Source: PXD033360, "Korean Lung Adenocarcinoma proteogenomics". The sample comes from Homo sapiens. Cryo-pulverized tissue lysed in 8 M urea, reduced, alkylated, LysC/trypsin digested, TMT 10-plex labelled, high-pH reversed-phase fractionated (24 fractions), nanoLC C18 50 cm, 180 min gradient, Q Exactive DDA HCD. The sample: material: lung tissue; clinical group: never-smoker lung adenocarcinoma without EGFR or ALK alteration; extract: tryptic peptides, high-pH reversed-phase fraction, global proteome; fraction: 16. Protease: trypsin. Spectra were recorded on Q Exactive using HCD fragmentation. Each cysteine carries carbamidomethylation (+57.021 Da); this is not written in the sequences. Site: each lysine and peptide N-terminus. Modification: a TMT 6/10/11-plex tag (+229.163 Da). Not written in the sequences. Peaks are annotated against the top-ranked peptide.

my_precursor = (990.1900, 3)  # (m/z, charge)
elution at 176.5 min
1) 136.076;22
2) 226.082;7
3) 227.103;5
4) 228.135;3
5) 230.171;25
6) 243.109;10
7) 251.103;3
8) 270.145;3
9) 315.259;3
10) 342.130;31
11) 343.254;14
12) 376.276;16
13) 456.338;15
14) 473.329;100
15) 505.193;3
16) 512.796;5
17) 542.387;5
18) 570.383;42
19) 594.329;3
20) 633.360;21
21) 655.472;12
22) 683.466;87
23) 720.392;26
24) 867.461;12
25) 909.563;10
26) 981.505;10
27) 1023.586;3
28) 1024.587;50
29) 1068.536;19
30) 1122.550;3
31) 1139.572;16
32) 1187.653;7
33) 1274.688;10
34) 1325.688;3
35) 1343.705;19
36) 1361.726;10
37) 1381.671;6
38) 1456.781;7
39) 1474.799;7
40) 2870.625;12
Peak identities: 376.276 is y1 +K, 473.329 is y2 +P, 633.360 is y3 +C, 720.392 is y4 +S, 867.461 is y5 +F, 981.505 is y6 +N, 1068.536 is y7 +S, 1139.572 is y8 +A, 1381.671 is y10 +NQ, 343.254 is b1 +L, 456.338 is b2 +I, 570.383 is b3 +N, 683.466 is b4 +L, 909.563 is b6 +PE, 1024.587 is b7 +D, 1187.653 is b8 +Y, 1274.688 is b9 +S, 1361.726 is b10 +S, 1474.799 is b11 +L, 1122.550 is y8-NH3, 1343.705 is b10-H2O, 1456.781 is b11-H2O, 315.259 is a1, 542.387 is a3, 655.472 is a4, 227.103 is int(PE), 228.135 is int(IN), 243.109 is int(NQ), 251.103 is int(YS), 342.130 is int(PED), 505.193 is int(PEDY), 136.076 is imm Y, 230.171 is tag ion
First choice: LINLPEDYSSLINQASNFSCPK (99%)
Modified residues: only the fixed ones
Precursor error: +2.2 ppm
Share of listed intensity explained: 94%
Bond coverage: 19 of 21
Protein match: E3 ubiquitin-protein ligase UBR2 (UBR2, Q8IWV8)
Location: 1600-1621
Taxon: Homo sapiens
Observed mass: 2967.548 Da